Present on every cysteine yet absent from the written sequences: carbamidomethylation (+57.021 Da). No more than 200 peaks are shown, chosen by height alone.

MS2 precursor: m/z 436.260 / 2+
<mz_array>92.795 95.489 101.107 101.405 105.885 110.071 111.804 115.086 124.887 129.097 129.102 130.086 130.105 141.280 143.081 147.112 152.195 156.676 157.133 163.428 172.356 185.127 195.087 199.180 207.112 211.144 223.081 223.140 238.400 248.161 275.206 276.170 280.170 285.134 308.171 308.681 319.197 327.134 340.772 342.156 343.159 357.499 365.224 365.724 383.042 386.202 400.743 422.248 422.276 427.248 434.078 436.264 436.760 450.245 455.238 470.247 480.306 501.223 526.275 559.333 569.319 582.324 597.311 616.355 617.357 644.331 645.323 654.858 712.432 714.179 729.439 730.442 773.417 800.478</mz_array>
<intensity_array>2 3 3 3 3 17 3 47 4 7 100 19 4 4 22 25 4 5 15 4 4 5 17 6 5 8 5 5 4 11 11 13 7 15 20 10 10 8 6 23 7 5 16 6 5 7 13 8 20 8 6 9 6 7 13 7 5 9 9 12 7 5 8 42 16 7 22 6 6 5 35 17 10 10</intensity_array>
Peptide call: AALGHFKK (99%)
Mods: none
Calculated monoisotopic mass: 870.5076 Da
Share of listed intensity explained: 72%
Backbone bonds with an ion: 7 of 7
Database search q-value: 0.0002
Organism: Flavobacterium johnsoniae
Measured neutral mass: 870.505 Da
Stretches of unproven order: none
Peak identities:
- y1, 147.11
- y2, 275.21
- y3, 422.28
- y4, 559.33
- y4++, 280.17
- y5, 616.36
- y5++, 308.68
- y6, 729.44
- y6++, 365.22
- y7, 800.48
- y7++, 400.74
- b2, 143.08
- b5, 450.25
- b6, 597.31
- y1-H2O, 129.10
- y1-NH3, 130.09
- a2, 115.09
- a5, 422.25
- a6, 569.32
- int. AL-CO, 157.13
- int. AL, 185.13
- int. GH, 195.09
- int. FK, 276.17
- int. HF, 285.13
- int. LGH, 308.17
- int. GHF, 342.16
- int. LGHF, 455.24
- int. GHFK, 470.25
- K immonium, 101.11
- H immonium, 110.07
- y1-H2O isotope, 130.11
- int. GHF isotope, 343.16
- y6++ isotope, 365.72
- y5 isotope, 617.36
- y6 isotope, 730.44

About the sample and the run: The origin of the sample is Flavobacterium johnsoniae UW101. Sample details: strain: UW101; extract: SDS-PAGE gel bands, trypsin digest. The proteins had been digested by trypsin. The spectra were recorded on Orbitrap Fusion Lumos.